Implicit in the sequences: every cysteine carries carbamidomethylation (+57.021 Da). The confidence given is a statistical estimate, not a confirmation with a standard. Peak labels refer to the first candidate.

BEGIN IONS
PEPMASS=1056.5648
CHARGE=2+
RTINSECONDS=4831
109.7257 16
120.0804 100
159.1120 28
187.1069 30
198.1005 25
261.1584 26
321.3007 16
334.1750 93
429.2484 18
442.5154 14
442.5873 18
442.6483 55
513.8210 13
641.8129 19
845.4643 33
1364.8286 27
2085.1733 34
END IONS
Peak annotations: 845.4643 y9, 187.1069 b2 +SV, 334.1750 b3 +F, 429.2484 b4-H2O, 159.1120 a2, 261.1584 int. FL, 120.0804 Imm-F
Peptide candidates:
* SVFLIDTYNTLGSGIEAAIK (60%)

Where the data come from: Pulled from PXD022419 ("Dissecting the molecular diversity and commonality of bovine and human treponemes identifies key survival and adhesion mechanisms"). The sample: material: cell pellet. The digesting enzyme was trypsin. The mass spectrometer was Q Exactive.